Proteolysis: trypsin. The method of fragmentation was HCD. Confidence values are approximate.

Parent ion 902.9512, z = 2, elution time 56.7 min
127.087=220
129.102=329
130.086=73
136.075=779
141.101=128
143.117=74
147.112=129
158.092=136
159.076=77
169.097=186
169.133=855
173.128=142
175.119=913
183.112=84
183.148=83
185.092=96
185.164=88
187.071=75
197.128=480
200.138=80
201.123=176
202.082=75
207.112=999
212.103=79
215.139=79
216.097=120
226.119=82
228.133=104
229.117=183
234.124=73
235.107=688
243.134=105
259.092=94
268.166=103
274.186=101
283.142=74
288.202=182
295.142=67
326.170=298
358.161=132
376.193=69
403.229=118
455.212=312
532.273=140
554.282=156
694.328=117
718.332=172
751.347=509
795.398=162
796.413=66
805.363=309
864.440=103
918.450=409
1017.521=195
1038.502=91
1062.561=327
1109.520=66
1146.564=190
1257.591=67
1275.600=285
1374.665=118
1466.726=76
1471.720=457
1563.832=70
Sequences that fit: {"AYVPVEEVLSGEEIDR": 0.99}
Mods: none
Calculated monoisotopic mass: 1803.8891 Da
Neutral mass: 1803.888 Da
Residues the ladder does not order: A1-Y2, G11-E12, I14-D15
Marked peaks: 175.119 y1, 403.229 y3, 532.273 y4, 718.332 y6, 805.363 y7, 918.450 y8, 1017.521 y9, 1146.564 y10, 1275.600 y11, 1374.665 y12, 1471.720 y13, 235.107 b2, 158.092 y1-NH3, 1257.591 y11-H2O, 207.112 a2, 159.076 int(GE-CO), 169.133 int(VP-CO), 173.128 int(LS-CO), 183.112 int(LS-H2O), 187.071 int(GE), 197.128 int(VP), 201.123 int(LS), 215.139 int(EI-CO), 229.117 int(VE), 243.134 int(EI), 259.092 int(EE), 326.170 int(PVE), 358.161 int(VEE), 455.212 int(PVEE), 554.282 int(PVEEV), 136.075 imm(Y)